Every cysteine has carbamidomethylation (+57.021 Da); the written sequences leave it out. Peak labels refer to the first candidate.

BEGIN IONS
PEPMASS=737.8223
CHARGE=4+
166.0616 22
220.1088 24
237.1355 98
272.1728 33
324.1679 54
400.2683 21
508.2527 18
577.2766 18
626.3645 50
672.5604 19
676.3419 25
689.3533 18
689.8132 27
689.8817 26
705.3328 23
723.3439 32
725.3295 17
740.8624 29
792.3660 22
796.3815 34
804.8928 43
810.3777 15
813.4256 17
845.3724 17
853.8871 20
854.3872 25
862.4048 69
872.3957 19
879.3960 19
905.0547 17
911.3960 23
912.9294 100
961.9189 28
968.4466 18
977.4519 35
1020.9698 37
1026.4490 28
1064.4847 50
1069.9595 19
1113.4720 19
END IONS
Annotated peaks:
y2 +PR: 272.1728
y3 +K: 400.2683
y5 +PE: 626.3645
y11^2+: 725.3295
y13^2+ +QE: 853.8871
y14^2+ +D: 911.3960
y15^2+ +T: 961.9189
y17^2+ +SE: 1069.9595
y18^2+ +S: 1113.4720
b2 +VH: 237.1355
b3 +S: 324.1679
b5 +PS: 508.2527
b7 +SQ: 723.3439
b8 +S: 810.3777
b10 +SE: 1026.4490
y11-H3PO4^2+: 676.3419
y12-H3PO4^2+: 740.8624
y13-H3PO4^2+: 804.8928
y13-NH3^2+: 845.3724
y14-H3PO4^2+: 862.4048
y15-H3PO4^2+: 912.9294
y16-H3PO4^2+: 977.4519
y17-H3PO4^2+: 1020.9698
y18-H3PO4^2+: 1064.4847
b6-H2O: 577.2766
b7-H2O: 705.3328
b8-H2O: 792.3660
b9-H2O: 879.3960
y13^2+ M+1: 854.3872
Best candidate: VHSPSSQSSETDQENEREQS(ph)PEKPR
Probability correct: 99%
PTMs: phosphorylation on S20 | Formula: C114H183N38O52P | Calculated mass: 2947.2581 Da | Error: +0.7 ppm | Explained intensity: 80% | Cleavages seen: 12 of 24 | Measured neutral mass: 2947.260 Da | Residues whose order the peaks leave open: V1-H2, P4-S5, S6-Q7, S9-E10, Q13-E14, N15-S20, P21-E22, P24-R25

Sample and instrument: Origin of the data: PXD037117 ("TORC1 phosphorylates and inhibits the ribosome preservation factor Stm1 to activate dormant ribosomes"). Organisms in this study: Saccharomyces cerevisiae and Homo sapiens. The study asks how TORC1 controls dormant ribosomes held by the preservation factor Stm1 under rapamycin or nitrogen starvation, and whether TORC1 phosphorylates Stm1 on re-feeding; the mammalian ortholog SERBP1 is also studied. Recorded for this sample: extract: phosphopeptides (Fe(III)-IMAC enrichment). Source instrument: Orbitrap Fusion Lumos.